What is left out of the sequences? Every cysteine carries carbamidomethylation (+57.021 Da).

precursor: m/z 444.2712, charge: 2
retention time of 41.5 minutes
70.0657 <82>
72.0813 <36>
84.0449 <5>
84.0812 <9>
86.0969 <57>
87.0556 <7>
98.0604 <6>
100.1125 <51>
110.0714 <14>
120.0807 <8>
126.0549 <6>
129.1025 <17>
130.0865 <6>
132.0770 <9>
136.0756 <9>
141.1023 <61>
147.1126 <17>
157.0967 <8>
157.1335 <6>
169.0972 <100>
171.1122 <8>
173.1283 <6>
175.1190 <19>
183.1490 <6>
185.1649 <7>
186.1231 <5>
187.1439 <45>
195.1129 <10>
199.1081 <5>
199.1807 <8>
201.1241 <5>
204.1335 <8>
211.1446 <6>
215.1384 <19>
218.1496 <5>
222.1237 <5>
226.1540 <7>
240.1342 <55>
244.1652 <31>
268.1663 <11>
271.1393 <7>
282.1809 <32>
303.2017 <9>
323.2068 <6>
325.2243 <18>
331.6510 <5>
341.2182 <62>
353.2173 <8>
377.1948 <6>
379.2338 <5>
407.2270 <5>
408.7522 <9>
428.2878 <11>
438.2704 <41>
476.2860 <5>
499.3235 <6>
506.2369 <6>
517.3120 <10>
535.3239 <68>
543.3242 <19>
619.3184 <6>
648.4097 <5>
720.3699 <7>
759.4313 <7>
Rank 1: APALPPPPK
ID confidence: 99%
Precursor error: +0.2 ppm
Intensity explained: 64%
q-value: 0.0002
Source protein: Cadherin-related family member 1 (Cdhr1, Q8VHP6)
Protein's organism: Mus musculus
Measured neutral mass: 886.528 Da
Annotation: imm P (70.0657), imm K-NH3 (84.0812), imm L/I (86.0969), y1-H2O (129.1025), y1-NH3 (130.0865), a2 (141.1023), y1 (147.1126), b2 (169.0972), internal LP-CO (183.1490), internal PP (195.1129), internal LP (211.1446), b3-H2O (222.1237), y2-H2O (226.1540), b3 (240.1342), y2 (244.1652), y5 2+ (268.1663), internal PAL (282.1809), y3-H2O (323.2068), a4 (325.2243), y3 (341.2182), b4 (353.2173), internal PALP (379.2338), y8 2+ (408.7522), y4 (438.2704), internal PALPP (476.2860), y5 (535.3239), y6 (648.4097)

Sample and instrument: The study covers Bos taurus and Mus musculus. The sample: material: retina serial section; section number: 2. Digestion of the proteins employed trypsin. Instrument: Q Exactive HF, HCD.